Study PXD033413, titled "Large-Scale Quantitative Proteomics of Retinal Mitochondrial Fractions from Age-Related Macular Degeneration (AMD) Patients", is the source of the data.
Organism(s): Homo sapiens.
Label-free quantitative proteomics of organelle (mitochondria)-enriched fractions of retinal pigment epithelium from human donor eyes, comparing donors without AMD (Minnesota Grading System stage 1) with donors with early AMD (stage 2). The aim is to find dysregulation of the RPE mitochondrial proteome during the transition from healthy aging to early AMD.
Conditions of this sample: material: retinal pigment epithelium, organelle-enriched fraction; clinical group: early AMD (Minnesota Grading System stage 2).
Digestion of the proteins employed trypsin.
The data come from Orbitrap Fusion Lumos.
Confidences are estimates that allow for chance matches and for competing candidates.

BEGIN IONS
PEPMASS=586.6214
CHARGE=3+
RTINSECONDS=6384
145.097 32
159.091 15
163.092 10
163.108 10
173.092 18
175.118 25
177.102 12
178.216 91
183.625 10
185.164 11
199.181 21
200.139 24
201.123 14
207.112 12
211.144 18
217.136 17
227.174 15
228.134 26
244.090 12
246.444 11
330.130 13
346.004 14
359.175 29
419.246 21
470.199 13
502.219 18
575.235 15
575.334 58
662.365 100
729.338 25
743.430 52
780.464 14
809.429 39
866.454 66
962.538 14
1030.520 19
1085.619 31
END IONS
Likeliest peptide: TAEEALNYGFSGVMLR - very high
Precursor mass error: -1.7 ppm
Backbone bonds with an ion: 9 of 15
Observed mass: 1756.842 Da
Termini: one end was not made by the enzyme
Order taken from the database: T1-A2, E3-A5, L6-N7, G12-V13, M14-L15
Assignments: a2 (145.097); b2 (173.092); y1 (175.118); internal LN-CO (200.139); internal LN (228.134); internal AEE (330.130); y3 (419.246); b5 (502.219); y5 (575.334); y6 (662.365); b7 (729.338); y7 (809.429); y8 (866.454)